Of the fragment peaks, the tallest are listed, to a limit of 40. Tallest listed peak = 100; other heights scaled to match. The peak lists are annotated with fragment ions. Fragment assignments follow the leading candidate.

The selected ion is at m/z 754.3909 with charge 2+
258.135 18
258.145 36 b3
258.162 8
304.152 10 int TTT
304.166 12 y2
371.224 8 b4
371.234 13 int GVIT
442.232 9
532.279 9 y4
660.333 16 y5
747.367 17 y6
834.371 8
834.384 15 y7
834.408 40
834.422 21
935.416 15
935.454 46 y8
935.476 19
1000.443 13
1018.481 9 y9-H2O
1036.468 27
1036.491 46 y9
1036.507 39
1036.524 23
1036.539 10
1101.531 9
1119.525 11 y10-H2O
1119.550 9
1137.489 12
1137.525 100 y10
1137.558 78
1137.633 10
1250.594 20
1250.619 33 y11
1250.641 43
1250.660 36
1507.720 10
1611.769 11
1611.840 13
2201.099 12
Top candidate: TGVITTTSSQLDRE [99%]
Modifications: none
Chemical formula: C61H106N18O26
Calculated monoisotopic mass: 1506.7526 Da
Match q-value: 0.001
Protein's organism: Homo sapiens
Measured neutral mass: 1506.767 Da
Order taken from the database: T1-V3, L11-D12, R13-E14

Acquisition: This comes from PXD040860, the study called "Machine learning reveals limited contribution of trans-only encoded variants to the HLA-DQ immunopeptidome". The biological source of the sample is Homo sapiens. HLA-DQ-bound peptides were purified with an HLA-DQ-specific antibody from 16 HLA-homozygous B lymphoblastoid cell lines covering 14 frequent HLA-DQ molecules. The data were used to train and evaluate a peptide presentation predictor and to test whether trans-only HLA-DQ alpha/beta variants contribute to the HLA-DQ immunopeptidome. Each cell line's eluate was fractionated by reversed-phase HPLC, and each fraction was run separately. Sample details: run type: fraction series; strain: IHW09060; material: HLA-homozygous B lymphoblastoid cells; medium: RPMI with 15% fetal bovine serum and sodium pyruvate; extract: HLA-DQ-bound peptides (SPVL3 antibody affinity eluate); fraction: RP-HPLC fraction 18. There was no protease digestion in this experiment. Tandem mass spectra were obtained on TripleTOF 5600.